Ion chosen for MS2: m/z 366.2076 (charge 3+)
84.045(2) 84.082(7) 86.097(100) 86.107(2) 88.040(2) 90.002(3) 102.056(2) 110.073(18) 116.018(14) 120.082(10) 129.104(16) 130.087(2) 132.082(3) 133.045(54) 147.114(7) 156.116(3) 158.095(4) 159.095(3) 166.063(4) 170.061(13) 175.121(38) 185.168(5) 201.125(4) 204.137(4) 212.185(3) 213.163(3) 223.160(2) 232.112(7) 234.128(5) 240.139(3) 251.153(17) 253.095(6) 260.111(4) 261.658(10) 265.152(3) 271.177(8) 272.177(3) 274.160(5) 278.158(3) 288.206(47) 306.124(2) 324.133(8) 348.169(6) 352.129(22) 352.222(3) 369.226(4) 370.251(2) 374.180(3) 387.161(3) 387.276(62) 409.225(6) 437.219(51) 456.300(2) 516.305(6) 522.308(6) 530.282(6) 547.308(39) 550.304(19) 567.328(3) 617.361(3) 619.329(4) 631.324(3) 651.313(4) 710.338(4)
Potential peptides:
#1 LHDALC(+57.02)VIR | tentative
#2 IHDALC(+57.02)VIR | tentative
Measured neutral mass: 1095.601 Da
Peak annotations (first sequence):
86.097 imm L/I
88.040 imm D
110.073 imm H
133.045 imm C(cam)
158.095 y1-NH3+
175.121 y1+
185.168 VI-CO internal
213.163 VI internal
223.160 a2+
232.112 C(+57.02)V-CO internal
251.153 b2+
253.095 HD internal
260.111 C(+57.02)V internal
271.177 y2-NH3+
274.160 y4++
288.206 y2+
324.133 HDA internal
348.169 b3-H2O+
370.251 y3-NH3+
387.276 y3+
409.225 a4+
437.219 b4+
522.308 a5+
530.282 y4-NH3+
547.308 y4+
550.304 b5+
710.338 b6+

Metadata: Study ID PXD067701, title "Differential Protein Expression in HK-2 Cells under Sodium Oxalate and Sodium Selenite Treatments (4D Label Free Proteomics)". The sample is from Homo sapiens. Sample conditions: strain: HK-2; material: cells. Digestion protease: trypsin. The spectra come from Q Exactive, and fragmentation was by HCD.